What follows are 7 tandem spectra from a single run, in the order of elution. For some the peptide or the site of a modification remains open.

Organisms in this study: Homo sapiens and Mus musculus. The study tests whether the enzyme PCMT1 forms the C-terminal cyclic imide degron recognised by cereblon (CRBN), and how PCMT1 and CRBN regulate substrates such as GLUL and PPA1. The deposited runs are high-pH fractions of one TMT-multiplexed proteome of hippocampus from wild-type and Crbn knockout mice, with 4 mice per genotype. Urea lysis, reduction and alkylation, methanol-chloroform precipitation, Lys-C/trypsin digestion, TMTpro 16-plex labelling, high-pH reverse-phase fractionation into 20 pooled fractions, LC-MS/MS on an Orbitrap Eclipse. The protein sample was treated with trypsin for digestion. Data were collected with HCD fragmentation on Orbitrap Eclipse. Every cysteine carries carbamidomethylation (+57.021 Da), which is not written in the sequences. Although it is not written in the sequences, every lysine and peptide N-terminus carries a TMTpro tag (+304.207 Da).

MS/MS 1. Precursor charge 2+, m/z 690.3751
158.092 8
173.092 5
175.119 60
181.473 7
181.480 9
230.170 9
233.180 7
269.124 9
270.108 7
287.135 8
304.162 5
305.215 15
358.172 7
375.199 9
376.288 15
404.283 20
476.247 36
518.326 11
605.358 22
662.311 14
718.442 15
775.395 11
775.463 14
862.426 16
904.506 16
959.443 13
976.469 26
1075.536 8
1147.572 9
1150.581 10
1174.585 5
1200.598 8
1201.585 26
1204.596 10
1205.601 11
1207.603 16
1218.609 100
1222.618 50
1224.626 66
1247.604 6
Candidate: VNSLGETAER [confident, 99%]
Organism: Homo sapiens
Annotation:
158.092,y1-NH3
173.092,int. TA
175.119,y1
287.135,y2-NH3
304.162,y2
305.215,whole tag
358.172,y3-NH3
375.199,y3
376.288,a1
404.283,b1
476.247,y4
518.326,b2
605.358,b3
662.311,y6
718.442,b4
775.395,y7
775.463,b5
862.426,y8
904.506,b6
959.443,y9-NH3
976.469,y9

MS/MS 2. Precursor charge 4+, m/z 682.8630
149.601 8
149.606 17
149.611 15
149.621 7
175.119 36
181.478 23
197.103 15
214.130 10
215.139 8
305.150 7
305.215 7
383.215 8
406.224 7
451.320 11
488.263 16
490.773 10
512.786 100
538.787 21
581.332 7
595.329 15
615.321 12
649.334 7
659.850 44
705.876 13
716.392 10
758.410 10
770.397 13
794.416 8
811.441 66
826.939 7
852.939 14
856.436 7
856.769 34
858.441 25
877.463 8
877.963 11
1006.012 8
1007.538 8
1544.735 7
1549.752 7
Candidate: RQEGAETLELSADGRPVTTHTR [fairly confident, 90%]
Organism: Mus musculus
Annotation:
175.119,y1
214.130,int. GR
215.139,int. TL
305.215,whole tag
406.224,y7(2+)
488.263,b6(2+)
512.786,y9(2+)
538.787,b7(2+)
595.329,b8(2+)
615.321,y5
649.334,y12(2+)
659.850,b9(2+)
705.876,y13(2+)
716.392,b10(2+)
758.410,b4-NH3
770.397,y14(2+)
794.416,y7-NH3
811.441,y7
826.939,y15(2+)
852.939,b13(2+)
877.463,y16(2+)
877.963,y16(2+) M+1
1006.012,y19(2+)
1007.538,y9-NH3

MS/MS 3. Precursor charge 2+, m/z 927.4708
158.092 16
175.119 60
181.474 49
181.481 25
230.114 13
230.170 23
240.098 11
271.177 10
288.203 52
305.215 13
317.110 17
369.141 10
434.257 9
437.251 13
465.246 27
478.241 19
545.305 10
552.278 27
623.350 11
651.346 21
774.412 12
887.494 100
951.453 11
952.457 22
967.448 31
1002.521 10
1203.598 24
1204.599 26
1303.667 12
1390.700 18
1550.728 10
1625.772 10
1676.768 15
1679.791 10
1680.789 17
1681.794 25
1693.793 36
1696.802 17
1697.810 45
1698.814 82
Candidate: CSVSNDLTQQEIR [confident, 99%]
Organism: Mus musculus
Annotation:
158.092,y1-NH3
175.119,y1
230.114,int. TQ
271.177,y2-NH3
288.203,y2
305.215,whole tag
317.110,int. SND
437.251,a1
465.246,b1
545.305,y4
552.278,b2
623.350,a3
651.346,b3
774.412,y6
887.494,y7
967.448,b6
1002.521,y8
1203.598,y10
1204.599,y10 M+1

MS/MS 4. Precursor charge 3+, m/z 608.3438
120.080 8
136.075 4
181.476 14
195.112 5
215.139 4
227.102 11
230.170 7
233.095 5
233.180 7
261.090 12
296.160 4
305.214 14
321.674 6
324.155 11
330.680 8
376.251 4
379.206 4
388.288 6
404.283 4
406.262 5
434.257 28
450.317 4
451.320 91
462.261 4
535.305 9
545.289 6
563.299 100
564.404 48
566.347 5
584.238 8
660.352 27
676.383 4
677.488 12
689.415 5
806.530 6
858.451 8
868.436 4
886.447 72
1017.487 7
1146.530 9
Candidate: EEPPEMELLK [confident, 99%]
Organism: Mus musculus
Annotation:
195.112,int. PP
227.102,int. EP
233.095,int. EM-CO
261.090,int. EM
305.214,whole tag
324.155,int. EPP
406.262,a1
434.257,b1
451.320,y1
535.305,a2
545.289,b2-H2O
563.299,b2
564.404,y2
584.238,int. PPEME
660.352,b3
677.488,y3
806.530,y4
858.451,a5
868.436,b5-H2O
886.447,b5
1017.487,b6
1146.530,b7

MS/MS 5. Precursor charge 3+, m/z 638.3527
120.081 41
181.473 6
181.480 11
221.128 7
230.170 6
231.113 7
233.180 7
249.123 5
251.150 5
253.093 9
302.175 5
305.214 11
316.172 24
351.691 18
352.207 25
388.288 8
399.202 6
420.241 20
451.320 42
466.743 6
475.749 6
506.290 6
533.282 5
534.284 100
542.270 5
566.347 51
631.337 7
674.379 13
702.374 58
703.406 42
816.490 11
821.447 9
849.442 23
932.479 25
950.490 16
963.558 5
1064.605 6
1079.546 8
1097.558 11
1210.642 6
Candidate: DNPAFTFLHDK [confident, 99%]
Organism: Mus musculus
Annotation:
120.081,immonium F
221.128,int. FT-CO
231.113,int. FT-H2O
249.123,int. FT
251.150,int. LH
253.093,int. HD
305.214,whole tag
352.207,y3(2+)
420.241,b1
451.320,y1
506.290,a2
534.284,b2
566.347,y2
631.337,b3
674.379,a4
702.374,b4
703.406,y3
816.490,y4
821.447,a5
849.442,b5
932.479,b6-H2O
950.490,b6
963.558,y5
1064.605,y6
1079.546,b7-H2O
1097.558,b7
1210.642,b8

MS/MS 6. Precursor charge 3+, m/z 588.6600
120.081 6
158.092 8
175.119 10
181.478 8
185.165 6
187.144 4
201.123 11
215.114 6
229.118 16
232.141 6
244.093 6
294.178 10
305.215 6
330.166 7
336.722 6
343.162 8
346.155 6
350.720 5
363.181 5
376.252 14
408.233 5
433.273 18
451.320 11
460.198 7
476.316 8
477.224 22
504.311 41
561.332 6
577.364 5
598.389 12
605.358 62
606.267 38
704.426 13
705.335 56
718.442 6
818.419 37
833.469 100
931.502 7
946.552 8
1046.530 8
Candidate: AGATLDLLVENMGR [tentative, 50%]; or AGATLDILVENMGR [tentative, 50%]
Annotation, taking the likeliest candidate:
158.092,y1-NH3
175.119,y1
201.123,int. LD-CO
215.114,y2-NH3
229.118,int. LD
232.141,y2
244.093,int. EN
305.215,whole tag
330.166,int. TLD
343.162,int. VEN
346.155,y3-NH3
363.181,y3
376.252,b1
433.273,b2
460.198,y4-NH3
476.316,a3
477.224,y4
504.311,b3
577.364,a4
605.358,b4
606.267,y5
705.335,y6
718.442,b5
818.419,y7
833.469,b6
931.502,y8
946.552,b7
1046.530,y9

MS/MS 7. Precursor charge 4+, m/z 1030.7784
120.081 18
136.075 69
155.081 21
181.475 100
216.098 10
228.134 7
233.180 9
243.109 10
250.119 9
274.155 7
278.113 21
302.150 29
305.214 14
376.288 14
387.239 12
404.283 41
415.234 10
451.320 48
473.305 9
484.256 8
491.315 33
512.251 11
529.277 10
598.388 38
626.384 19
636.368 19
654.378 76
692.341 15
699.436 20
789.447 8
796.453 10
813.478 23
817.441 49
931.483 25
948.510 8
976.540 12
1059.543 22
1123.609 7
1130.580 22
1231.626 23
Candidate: VSYYNQATPGFLNYVTTNVSGLSSEFYNTFK [fairly confident, 90%]
Organism: Mus musculus
Annotation:
120.081,immonium F
136.075,immonium Y
155.081,int. PG
216.098,int. TN
228.134,int. LN
243.109,int. NQ
250.119,int. YN-CO
278.113,int. YN
302.150,int. PGF
305.214,whole tag
376.288,a1
404.283,b1
415.234,int. PGFL
451.320,y1
473.305,b2-H2O
491.315,b2
529.277,int. PGFLN
598.388,y2
626.384,a3
636.368,b3-H2O
654.378,b3
692.341,int. PGFLNY
699.436,y3
789.447,a4
796.453,y4-NH3
813.478,y4
817.441,b4
931.483,b5
976.540,y5
1059.543,b6
1123.609,y6
1130.580,b7
1231.626,b8